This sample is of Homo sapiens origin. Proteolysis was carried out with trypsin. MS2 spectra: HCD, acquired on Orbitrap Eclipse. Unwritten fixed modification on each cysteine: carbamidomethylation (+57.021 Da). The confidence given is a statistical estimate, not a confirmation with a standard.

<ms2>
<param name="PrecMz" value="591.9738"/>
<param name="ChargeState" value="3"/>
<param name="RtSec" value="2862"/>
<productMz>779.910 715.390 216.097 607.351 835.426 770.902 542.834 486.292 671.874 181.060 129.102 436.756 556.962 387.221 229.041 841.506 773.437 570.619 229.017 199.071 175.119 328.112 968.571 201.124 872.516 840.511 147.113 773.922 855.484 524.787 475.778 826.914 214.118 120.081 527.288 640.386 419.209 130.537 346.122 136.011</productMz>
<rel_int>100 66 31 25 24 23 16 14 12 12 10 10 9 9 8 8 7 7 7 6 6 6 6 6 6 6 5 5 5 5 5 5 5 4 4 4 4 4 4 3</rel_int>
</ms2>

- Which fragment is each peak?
  175.119: y1
773.437: y8
387.221: y8 2+
436.756: y9 2+
486.292: y10 2+
542.834: y11 2+
607.351: y12 2+
671.874: y13 2+
715.390: y14 2+
779.910: y15 2+
216.097: b2
855.484: y9-NH3
770.902: y15-H2O 2+
835.426: y16-NH3 2+
199.071: b2-NH3
328.112: b3-NH3
201.124: internal-VT
346.122: internal-ESE

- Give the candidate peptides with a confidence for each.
  SQESEELVVTGGGGLRR 0.99

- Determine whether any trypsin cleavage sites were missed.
  1, namely after R16.

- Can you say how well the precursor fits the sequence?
  Calc. m/z 591.9745, error -1.2 ppm.

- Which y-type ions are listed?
  y1, y8, y9, y10, y11, y12, y13, y14 and y15.

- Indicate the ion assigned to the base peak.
  The ion y15 2+ gives the peak at m/z 779.910; it corresponds to the last 15 residues (ESEELVVTGGGGLRR), charge 2+.